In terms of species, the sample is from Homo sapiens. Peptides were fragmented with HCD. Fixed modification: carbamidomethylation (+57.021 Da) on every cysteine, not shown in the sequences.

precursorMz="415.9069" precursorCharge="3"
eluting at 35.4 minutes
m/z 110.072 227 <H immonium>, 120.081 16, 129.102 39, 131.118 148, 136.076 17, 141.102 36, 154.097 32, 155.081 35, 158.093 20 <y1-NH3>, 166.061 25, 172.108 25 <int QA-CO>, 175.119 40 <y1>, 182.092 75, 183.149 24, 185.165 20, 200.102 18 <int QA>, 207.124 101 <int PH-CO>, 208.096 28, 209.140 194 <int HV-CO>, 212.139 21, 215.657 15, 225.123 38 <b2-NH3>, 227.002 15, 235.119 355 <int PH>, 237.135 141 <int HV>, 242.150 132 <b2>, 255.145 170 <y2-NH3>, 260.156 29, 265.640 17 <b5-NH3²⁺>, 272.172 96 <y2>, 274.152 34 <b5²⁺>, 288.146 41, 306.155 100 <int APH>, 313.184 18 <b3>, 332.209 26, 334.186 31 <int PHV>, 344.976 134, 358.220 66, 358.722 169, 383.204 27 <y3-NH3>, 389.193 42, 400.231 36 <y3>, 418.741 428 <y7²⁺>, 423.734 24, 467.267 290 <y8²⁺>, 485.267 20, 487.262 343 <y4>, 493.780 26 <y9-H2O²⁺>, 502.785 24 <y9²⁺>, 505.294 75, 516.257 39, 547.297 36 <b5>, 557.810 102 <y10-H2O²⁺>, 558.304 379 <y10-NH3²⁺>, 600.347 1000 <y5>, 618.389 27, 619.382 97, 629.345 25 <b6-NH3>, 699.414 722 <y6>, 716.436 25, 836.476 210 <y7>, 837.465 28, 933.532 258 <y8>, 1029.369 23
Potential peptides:
1. LQAPHVLSQPR [99%]
PTMs: none
Chemical formula: C55H92N18O15
Calculated mass: 1244.6990 Da
Matched intensity: 80%
Backbone bonds with an ion: 9 of 10
Protein: Transmembrane protein 266 (TMEM266, Q2M3C6)
Residues: 273-283
Protein's organism: Homo sapiens